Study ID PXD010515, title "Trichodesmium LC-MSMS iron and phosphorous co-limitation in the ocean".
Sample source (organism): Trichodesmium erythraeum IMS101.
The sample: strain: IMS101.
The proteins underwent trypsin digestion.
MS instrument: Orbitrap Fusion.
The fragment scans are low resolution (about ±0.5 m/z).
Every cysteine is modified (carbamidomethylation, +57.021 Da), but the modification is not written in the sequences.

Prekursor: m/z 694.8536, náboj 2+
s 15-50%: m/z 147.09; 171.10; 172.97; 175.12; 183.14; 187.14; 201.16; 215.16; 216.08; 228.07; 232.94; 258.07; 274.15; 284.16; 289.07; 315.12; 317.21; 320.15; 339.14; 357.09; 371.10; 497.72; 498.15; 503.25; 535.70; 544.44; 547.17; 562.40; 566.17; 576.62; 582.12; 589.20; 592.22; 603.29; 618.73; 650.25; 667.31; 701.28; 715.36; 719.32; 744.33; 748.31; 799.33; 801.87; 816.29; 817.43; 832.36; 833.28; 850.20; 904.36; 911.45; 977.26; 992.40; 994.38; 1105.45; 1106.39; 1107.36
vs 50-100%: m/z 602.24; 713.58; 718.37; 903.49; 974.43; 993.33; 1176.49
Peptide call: GIIICNPPYGER
Estimated confidence: 99%
Runners-up: -
Mods: only the fixed ones
Molecular formula: C61H97N17O18S
Calculated mass: 1387.6918 Da
Error: +0.6 ppm
Bonds covered: 6 of 11
Protein match: Putative RNA methylase (Tery_0249, Q119T9)
Organism: Trichodesmium erythraeum
Ion assignments: 175.12 -> y1, 718.37 -> y6, 832.36 -> y7, 992.40 -> y8, 1105.45 -> y9, 171.10 -> b2, 284.16 -> b3, 719.32 -> y6 isotope, 1106.39 -> y9 isotope